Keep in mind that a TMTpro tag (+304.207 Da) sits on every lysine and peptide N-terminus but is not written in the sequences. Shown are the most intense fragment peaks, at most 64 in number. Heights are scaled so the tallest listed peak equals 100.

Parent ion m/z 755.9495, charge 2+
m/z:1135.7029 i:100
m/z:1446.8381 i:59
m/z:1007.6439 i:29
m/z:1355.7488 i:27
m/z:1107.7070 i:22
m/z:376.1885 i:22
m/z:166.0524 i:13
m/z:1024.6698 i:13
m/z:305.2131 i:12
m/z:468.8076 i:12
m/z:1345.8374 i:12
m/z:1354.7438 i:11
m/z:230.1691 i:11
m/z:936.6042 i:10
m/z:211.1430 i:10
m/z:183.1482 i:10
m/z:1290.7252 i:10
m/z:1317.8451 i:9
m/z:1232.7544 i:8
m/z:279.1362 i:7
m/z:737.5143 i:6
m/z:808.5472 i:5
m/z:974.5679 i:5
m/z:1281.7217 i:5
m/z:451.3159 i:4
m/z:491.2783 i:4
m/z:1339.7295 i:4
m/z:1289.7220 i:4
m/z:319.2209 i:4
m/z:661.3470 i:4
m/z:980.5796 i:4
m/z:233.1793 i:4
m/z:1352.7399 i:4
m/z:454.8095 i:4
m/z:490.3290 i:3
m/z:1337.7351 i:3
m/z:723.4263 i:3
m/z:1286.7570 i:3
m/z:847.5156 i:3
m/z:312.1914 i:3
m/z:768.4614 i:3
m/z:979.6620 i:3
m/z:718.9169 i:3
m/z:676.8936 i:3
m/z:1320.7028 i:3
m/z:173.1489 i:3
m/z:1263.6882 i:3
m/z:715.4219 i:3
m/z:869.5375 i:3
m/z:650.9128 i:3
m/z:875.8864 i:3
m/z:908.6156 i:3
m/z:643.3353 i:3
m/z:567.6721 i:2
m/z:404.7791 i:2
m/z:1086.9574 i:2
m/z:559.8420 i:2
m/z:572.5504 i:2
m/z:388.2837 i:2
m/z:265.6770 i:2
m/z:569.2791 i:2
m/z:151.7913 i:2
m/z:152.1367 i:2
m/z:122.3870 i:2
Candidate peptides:
1) KAQAQPIM(ox), probability 99%
Mods: oxidation on M8
Theoretical neutral mass: 1509.8834 Da
Share of listed intensity explained: 48%
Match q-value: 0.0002
Fragment ions: y1 (166.0524); y2 (279.1362); whole tag (305.2131); y3-CH4SO (312.1914); y3 (376.1885); b5-NH3^2 (559.8420); b1 (737.5143); b2 (808.5472); a3 (908.6156); b3 (936.6042); b4 (1007.6439); a5 (1107.7070); b5 (1135.7029); b6 (1232.7544); a7 (1317.8451); b7 (1345.8374)

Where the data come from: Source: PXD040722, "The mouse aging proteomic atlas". Taxonomy: Mus musculus. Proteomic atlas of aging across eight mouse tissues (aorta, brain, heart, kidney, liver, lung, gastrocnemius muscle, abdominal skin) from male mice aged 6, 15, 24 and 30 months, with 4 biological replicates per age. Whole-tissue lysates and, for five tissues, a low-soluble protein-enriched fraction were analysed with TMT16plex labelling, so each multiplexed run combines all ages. The sample: strain: C57BL/6J; genotype: wild type; mixed in run: ages 6, 15, 24 and 30 months. Protein cleavage by trypsin. Spectra were acquired on Orbitrap Fusion Lumos.